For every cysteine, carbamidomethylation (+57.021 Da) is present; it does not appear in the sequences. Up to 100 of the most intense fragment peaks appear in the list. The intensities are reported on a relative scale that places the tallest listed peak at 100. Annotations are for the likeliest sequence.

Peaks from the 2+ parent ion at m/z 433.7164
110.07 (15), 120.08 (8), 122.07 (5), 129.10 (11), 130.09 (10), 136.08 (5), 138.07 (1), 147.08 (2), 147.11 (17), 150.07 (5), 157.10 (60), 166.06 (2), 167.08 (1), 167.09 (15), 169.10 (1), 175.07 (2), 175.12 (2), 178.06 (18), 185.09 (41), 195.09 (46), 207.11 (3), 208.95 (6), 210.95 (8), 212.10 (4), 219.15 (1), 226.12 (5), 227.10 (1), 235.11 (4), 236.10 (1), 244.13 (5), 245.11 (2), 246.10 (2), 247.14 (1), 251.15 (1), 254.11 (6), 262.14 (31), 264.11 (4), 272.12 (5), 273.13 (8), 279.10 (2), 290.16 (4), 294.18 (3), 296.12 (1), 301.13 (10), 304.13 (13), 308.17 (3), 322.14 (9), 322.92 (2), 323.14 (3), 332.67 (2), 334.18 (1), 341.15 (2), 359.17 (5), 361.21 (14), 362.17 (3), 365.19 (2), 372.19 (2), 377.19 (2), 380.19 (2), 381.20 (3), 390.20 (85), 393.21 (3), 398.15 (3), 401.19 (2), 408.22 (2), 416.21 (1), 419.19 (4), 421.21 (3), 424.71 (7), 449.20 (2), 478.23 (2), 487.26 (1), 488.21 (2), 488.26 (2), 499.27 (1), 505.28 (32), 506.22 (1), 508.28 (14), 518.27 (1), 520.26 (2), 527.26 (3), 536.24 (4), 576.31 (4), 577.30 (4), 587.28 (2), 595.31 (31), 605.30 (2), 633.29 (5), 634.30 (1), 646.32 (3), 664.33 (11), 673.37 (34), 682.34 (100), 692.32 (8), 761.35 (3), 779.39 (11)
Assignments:
147.11 y1 +K
262.14 y2 +D
361.21 y3 +V
508.28 y4 +F
595.31 y5 +S
682.34 y6 +S
779.39 y7 +P
390.20 y7 2+
185.09 b2 +SP
272.12 b3 +S
506.22 b5 +SF
605.30 b6 +V
129.10 y1-H2O
130.09 y1-NH3
245.11 y2-NH3
577.30 y5-H2O
664.33 y6-H2O
332.67 y6-H2O 2+
381.20 y7-H2O 2+
167.08 b2-H2O
254.11 b3-H2O
341.15 b4-H2O
488.21 b5-H2O
587.28 b6-H2O
157.10 a2
244.13 a3
478.23 a5
424.71 precursor-H2O 2+
147.08 int SS-CO
175.07 int SS
207.11 int SF-CO
219.15 int FV-CO
235.11 int SF
247.14 int FV
304.13 int SSF-H2O
322.14 int SSF
334.18 int SFV
362.17 int FVD
419.19 int PSSF
421.21 int SSFV
449.20 int SFVD
633.29 int PSSFVD
120.08 immonium F
Top hit: SPSSFVDK - very high, 99%
Elemental formula: C38H59N9O14 | Calculated monoisotopic mass: 865.4181 Da | Precursor error: +0.1 ppm | Bonds covered: 7 of 7 | From protein: 5'-nucleotidase domain-containing protein 3 (NT5DC3, Q86UY8) | Species: Homo sapiens

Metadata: Sample source (organism): Homo sapiens. Fragmentation by HCD.